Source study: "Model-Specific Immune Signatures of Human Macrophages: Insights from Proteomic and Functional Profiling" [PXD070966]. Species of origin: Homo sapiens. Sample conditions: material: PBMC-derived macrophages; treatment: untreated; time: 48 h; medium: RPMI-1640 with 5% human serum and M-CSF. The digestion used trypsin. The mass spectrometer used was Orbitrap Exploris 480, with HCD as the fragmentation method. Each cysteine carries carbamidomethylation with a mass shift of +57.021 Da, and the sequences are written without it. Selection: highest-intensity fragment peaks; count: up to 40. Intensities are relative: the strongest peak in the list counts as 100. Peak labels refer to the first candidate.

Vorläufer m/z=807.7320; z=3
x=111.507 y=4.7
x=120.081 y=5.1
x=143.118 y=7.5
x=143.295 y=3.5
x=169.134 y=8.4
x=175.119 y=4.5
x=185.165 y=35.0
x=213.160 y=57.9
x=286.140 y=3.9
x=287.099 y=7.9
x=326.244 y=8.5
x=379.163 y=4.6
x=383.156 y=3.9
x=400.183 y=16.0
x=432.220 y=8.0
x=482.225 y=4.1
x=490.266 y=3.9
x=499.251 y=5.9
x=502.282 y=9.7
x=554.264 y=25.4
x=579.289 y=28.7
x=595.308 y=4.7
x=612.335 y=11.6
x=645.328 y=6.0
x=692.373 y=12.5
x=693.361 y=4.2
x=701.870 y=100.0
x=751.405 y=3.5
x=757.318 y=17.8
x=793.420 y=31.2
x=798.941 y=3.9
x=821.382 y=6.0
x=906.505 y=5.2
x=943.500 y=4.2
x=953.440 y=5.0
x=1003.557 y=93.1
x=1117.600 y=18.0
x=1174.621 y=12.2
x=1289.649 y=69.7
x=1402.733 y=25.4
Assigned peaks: y4 at 554.26 | b6 at 757.32 | b14^2+ at 821.38 | imm. F at 120.08 | b8 at 953.44 | b6^2+ at 379.16 | y4-CH4SO at 490.27
Likeliest peptide: HETEIM(ox)PVFQGLNELIPM(ox)YK
Confidence in the match: low